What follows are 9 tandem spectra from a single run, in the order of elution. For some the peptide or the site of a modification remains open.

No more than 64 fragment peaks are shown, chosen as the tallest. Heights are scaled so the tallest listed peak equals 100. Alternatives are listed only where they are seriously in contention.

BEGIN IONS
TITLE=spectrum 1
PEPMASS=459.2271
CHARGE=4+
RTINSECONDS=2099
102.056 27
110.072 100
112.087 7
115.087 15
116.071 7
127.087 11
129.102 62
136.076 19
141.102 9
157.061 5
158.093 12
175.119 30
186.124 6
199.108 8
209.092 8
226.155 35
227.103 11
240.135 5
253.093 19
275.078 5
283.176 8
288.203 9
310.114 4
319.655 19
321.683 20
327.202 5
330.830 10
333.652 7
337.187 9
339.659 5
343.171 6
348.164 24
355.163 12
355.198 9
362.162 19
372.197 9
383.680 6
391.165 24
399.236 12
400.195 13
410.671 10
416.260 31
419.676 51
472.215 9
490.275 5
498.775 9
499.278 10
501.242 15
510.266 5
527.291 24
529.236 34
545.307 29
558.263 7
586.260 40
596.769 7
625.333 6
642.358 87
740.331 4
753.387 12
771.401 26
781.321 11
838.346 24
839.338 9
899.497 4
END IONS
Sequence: (cam)-RGEEGHDPKEPEQLR
Confidence: 0.65
Runners-up: RGEEGH(cam)DPKEPEQLR, 0.05; something else, 0.30
Labelled peaks (top candidate): 175.12 y1; 288.20 y2; 416.26 y3; 545.31 y4; 642.36 y5; 321.68 y5(2+); 771.40 y6; 899.50 y7; 498.78 y8(2+); 400.20 b3; 529.24 b4; 586.26 b5; 362.16 b6(2+); 838.35 b7; 419.68 b7(2+); 596.77 b10(2+); 158.09 y1-17; 399.24 y3-17; 527.29 y4-18; 625.33 y5-17; 753.39 y6-18; 410.67 b7-18(2+); 372.20 a3; 501.24 a4; 558.26 a5; 199.11 int. EP-28; 209.09 int. EP-18; 226.16 int. PK; 227.10 int. EP; 253.09 int. HD; 310.11 int. GHD; 337.19 int. PKE-18; 355.16 int. PEQ; 355.20 int. PKE; 102.06 imm E; 110.07 imm H; 112.09 imm R-17; 499.28 y8(2+) isotope

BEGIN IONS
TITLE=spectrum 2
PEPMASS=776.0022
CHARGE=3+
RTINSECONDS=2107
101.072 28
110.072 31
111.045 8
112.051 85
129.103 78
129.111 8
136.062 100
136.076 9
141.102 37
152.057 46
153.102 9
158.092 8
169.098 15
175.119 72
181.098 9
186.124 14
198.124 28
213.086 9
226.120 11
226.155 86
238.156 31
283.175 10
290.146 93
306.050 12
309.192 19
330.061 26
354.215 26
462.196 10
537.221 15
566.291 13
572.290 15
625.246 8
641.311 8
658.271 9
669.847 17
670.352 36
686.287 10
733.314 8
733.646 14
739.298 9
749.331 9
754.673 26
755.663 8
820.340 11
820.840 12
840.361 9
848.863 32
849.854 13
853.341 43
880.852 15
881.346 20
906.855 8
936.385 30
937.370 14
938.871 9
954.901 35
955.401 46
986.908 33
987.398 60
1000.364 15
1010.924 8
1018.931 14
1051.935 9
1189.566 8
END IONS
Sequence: (cam)-APKPDGPGGGPGGSHM(ox)GGNYGDDR
Confidence: 0.30
Runners-up: APK(cam)PDGPGGGPGGSHM(ox)GGNYGDDR, 0.10; something else, 0.60
Labelled peaks (top candidate): 175.12 y1; 290.15 y2; 462.20 y4; 625.25 y5; 739.30 y6; 853.34 y8; 1000.36 y9; 880.85 y19(2+); 986.91 y21(2+); 658.27 y21(3+); 733.31 y23(3+); 226.12 b2; 354.22 b3; 566.29 b5; 1189.57 b14; 1018.93 b22(2+); 158.09 y1-17; 936.39 y9-64; 954.90 y21-64(2+); 169.10 b3-17(2+); 101.07 a1; 198.12 a2; 754.67 prec-64(3+); 110.07 imm H; 136.08 imm Y; 733.65 y23(3+) isotope; 881.35 y19(2+) isotope; 955.40 y21-64(2+) isotope

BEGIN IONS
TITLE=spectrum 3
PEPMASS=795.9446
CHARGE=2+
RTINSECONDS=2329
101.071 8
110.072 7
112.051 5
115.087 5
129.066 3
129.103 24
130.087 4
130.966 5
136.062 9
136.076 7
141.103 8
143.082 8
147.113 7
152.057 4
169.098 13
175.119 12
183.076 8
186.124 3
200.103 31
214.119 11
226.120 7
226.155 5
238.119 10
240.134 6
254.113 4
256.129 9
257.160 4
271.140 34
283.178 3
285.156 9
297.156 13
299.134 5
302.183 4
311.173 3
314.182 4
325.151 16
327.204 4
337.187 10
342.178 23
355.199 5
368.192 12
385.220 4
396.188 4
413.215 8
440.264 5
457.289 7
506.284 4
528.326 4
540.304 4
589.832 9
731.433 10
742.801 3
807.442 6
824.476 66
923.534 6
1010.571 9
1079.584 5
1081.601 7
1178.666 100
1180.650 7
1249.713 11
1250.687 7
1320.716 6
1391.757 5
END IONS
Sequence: AQAAAPASVPAQAPK(cam)R
Confidence: 0.75
Runners-up: something else, 0.25
Labelled peaks: 175.12 y1; 457.29 y3; 528.33 y4; 824.48 y7; 923.53 y8; 1010.57 y9; 1178.67 y11; 589.83 y11(2+); 1249.71 y12; 200.10 b2; 271.14 b3; 342.18 b4; 413.22 b5; 440.26 y3-17; 807.44 y7-17; 183.08 b2-17; 254.11 b3-17; 325.15 b4-17; 396.19 b5-17; 314.18 a4; 385.22 a5; 115.09 int. AA-28; 141.10 int. AP-28; 143.08 int. AA; 169.10 int. AP; 214.12 int. AAA; 238.12 int. PAS-18; 240.13 int. AAP; 256.13 int. PAS; 283.18 int. PK(cam); 297.16 int. PAQ; 311.17 int. AAAP; 355.20 int. PASV; 368.19 int. PAQA; 101.07 imm Q

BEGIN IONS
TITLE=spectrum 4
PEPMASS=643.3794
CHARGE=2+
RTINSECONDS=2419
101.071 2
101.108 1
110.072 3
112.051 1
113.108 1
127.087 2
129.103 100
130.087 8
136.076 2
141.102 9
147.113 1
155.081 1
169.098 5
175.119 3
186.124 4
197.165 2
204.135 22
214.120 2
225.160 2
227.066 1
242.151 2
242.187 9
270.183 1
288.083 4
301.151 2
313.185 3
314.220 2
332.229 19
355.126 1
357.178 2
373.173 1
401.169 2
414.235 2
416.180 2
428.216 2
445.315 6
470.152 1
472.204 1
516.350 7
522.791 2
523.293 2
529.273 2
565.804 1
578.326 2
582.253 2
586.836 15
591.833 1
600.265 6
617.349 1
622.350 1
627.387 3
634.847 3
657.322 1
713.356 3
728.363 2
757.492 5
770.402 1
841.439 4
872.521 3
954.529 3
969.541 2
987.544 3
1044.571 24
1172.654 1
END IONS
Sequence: LKGDDLQAIK(cam)K
Confidence: 0.75
Runners-up: something else, 0.25
Labelled peaks: 147.11 y1; 332.23 y2; 445.32 y3; 516.35 y4; 757.49 y6; 872.52 y7; 987.54 y8; 1044.57 y9; 522.79 y9(2+); 1172.65 y10; 586.84 y10(2+); 242.19 b2; 414.24 b4; 770.40 b7; 841.44 b8; 954.53 b9; 129.10 y1-18; 130.09 y1-17; 314.22 y2-18; 627.39 y5-17; 969.54 y8-18; 578.33 y10-17(2+); 225.16 b2-17; 288.08 int. GDD; 301.15 int. KGD; 313.19 int. LQA; 357.18 int. DLQ; 401.17 int. GDDL; 416.18 int. KGDD; 428.22 int. DLQA; 472.20 int. DDLQ; 101.07 imm Q; 101.11 imm K; 523.29 y9(2+) isotope

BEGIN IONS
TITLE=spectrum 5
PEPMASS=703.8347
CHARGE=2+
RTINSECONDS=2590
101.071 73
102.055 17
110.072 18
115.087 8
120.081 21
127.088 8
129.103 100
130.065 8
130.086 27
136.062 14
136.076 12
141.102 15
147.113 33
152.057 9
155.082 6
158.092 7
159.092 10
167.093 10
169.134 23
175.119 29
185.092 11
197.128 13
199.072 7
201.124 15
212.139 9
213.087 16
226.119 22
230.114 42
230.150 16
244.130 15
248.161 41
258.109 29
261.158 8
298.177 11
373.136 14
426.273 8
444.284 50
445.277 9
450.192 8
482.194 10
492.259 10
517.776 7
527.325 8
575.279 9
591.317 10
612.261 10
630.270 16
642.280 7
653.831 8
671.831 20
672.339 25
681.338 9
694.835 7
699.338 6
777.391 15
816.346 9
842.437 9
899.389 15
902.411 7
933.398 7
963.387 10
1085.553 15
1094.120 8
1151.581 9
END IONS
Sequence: (cam)-AEDKEWM(ox)PVTK
Confidence: 0.70
Runners-up: AE(cam)DKEWM(ox)PVTK, 0.05; something else, 0.25
Labelled peaks (top candidate): 147.11 y1; 248.16 y2; 444.28 y4; 591.32 y5; 777.39 y6; 517.78 y8(2+); 575.28 y9(2+); 258.11 b2; 373.14 b3; 630.27 b5; 816.35 b6; 963.39 b7; 482.19 b7(2+); 129.10 y1-18; 130.09 y1-17; 230.15 y2-18; 426.27 y4-18; 842.44 y7-64; 612.26 b5-18; 899.39 b7-64; 101.07 a1; 230.11 a2; 671.83 prec-64(2+); 694.84 prec-18(2+); 169.13 int. PV-28; 197.13 int. PV; 201.12 int. VT; 244.13 int. DK; 298.18 int. PVT; 102.06 imm E; 159.09 imm W

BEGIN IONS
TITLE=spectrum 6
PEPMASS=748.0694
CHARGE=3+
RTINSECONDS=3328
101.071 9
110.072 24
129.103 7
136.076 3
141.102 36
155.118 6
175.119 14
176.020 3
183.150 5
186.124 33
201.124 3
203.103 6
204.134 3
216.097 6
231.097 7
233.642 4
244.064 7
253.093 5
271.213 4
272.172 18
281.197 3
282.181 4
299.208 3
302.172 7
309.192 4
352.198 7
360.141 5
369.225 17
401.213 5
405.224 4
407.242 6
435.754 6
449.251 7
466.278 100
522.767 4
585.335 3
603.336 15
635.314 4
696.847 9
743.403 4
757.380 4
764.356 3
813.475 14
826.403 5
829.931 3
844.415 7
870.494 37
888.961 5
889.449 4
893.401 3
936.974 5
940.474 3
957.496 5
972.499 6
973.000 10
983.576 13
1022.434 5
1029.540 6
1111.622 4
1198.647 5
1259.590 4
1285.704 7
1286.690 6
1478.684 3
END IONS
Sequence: (cam)-KLASQGDSISSQLGPIHPPPR
Confidence: 0.75
Runners-up: K(cam)LASQGDSISSQLGPIHPPPR, 0.15
Labelled peaks (top candidate): 175.12 y1; 272.17 y2; 369.23 y3; 466.28 y4; 233.64 y4(2+); 603.34 y5; 302.17 y5(2+); 813.48 y7; 407.24 y7(2+); 870.49 y8; 435.75 y8(2+); 983.58 y9; 1285.70 y12; 743.40 y14(2+); 936.97 y18(2+); 972.50 y19(2+); 186.12 b1; 299.21 b2; 585.34 b5; 757.38 b7; 844.42 b8; 957.50 b9; 522.77 b10(2+); 888.96 b17(2+); 352.20 y3-17; 449.25 y4-17; 281.20 b2-18; 282.18 b2-17; 141.10 b2-18(2+); 826.40 b8-18; 940.47 b9-17; 271.21 a2; 201.12 int. SI; 216.10 int. SQ; 405.22 int. GPIH; 101.07 imm Q; 110.07 imm H; 973.00 y19(2+) isotope

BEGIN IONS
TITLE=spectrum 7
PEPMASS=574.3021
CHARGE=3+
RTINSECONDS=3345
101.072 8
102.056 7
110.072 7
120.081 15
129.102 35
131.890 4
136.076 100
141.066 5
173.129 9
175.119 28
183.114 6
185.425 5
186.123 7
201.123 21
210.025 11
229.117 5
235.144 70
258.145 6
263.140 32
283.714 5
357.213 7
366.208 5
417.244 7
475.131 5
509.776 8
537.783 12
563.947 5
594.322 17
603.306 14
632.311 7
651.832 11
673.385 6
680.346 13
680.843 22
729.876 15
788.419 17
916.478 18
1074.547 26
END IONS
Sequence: VYVGN(deam)LGTGAGKGELER
Confidence: 0.98
Runners-up: n/a
Molecular formula: C74H121N21O26
Labelled peaks: 175.12 y1; 417.24 y3; 603.31 y5; 366.21 y6(2+); 788.42 y7; 916.48 y9; 1074.55 y11; 537.78 y11(2+); 594.32 y12(2+); 651.83 y13(2+); 680.35 y14(2+); 729.88 y15(2+); 263.14 b2; 235.14 a2; 186.12 int. GK; 201.12 int. N(deam)L-28; 229.12 int. N(deam)L; 102.06 imm E; 136.08 imm Y; 680.84 y14(2+) isotope

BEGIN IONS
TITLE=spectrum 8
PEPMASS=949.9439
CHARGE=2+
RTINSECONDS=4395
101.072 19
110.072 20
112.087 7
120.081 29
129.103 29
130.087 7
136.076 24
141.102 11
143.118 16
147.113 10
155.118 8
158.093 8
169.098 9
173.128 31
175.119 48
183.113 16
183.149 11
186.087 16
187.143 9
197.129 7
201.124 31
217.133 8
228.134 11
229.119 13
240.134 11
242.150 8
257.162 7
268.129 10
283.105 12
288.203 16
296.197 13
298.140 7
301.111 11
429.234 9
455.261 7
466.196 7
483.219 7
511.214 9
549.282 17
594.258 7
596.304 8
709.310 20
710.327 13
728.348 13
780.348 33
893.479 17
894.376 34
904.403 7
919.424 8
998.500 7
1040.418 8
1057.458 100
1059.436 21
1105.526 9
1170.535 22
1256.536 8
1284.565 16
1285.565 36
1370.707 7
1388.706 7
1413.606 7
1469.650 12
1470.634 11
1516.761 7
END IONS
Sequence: LSLDGQN(deam)IYNAC(cam)C(cam)TLR
Confidence: 0.85
Runners-up: LSLDGQNIYNAC(cam)C(cam)TLR via the M+1 peak, 0.10
Molecular formula: C78H127N23O28S2
Labelled peaks (top candidate): 175.12 y1; 288.20 y2; 549.28 y4; 709.31 y5; 780.35 y6; 894.38 y7; 1057.46 y8; 1170.54 y9; 1285.57 y10; 1413.61 y11; 1470.63 y12; 201.12 b2; 429.23 b4; 158.09 y1-17; 1040.42 y8-17; 183.11 b2-18; 296.20 b3-18; 596.30 b6-18; 173.13 a2; 186.09 int. GQ; 229.12 int. LD; 301.11 int. DGQ; 101.07 imm Q; 112.09 imm R-17; 136.08 imm Y

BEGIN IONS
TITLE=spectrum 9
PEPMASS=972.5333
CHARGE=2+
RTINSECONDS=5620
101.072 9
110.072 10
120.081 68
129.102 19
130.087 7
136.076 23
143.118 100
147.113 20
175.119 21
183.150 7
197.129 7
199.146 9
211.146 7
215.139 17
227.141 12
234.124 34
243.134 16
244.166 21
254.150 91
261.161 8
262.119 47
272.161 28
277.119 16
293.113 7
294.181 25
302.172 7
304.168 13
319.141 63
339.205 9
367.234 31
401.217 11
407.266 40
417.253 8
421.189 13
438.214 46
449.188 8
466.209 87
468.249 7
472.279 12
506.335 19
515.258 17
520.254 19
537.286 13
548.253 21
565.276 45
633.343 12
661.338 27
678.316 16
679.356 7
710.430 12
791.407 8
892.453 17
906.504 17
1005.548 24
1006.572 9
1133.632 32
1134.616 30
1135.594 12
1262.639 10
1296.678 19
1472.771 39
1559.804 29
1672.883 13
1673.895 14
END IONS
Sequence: (cam)-ITISPLQELTLYNPER
Confidence: 0.70
Runners-up: something else, 0.30
Labelled peaks: 175.12 y1; 401.22 y3; 515.26 y4; 678.32 y5; 791.41 y6; 892.45 y7; 1005.55 y8; 1262.64 y10; 1472.77 y12; 1559.80 y13; 1672.88 y14; 272.16 b2; 472.28 b4; 679.36 y11-18(2+); 254.15 b2-18; 367.23 b3-18; 143.12 a1; 244.17 a2; 302.17 int. TIS; 339.21 int. PLQ; 468.25 int. PLQE; 101.07 imm Q; 136.08 imm Y; 1673.90 y14 isotope

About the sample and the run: Organisms in this study: Escherichia coli and Homo sapiens. For digestion, trypsin was used. Precursors were fragmented using HCD.